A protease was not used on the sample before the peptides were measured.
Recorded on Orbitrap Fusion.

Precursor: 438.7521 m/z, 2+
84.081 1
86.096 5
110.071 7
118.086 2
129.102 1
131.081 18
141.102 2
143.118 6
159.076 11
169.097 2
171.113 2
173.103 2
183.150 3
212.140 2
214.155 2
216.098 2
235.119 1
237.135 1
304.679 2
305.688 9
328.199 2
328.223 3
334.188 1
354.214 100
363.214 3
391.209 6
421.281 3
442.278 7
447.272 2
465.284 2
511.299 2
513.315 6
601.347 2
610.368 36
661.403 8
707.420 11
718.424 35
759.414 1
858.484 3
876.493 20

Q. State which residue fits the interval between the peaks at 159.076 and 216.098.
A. A residue mass of 57.021, that of glycine (G), matches the observed gap of 57.022.

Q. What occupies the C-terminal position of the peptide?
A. V (valine).

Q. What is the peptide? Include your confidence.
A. SAGPVHPLV
Estimated confidence: 0.99

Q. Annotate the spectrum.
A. 86.096 imm L/I, 110.071 imm H, 118.086 y1, 131.081 a2, 159.076 b2, 216.098 b3, 328.223 y3, 334.188 internal PVH, 391.209 internal GPVH, 447.272 y4-H2O, 465.284 y4, 661.403 y6, 718.424 y7, 759.414 b8, 876.493 precursor

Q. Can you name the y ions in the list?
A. y1, y3, y4, y6 and y7.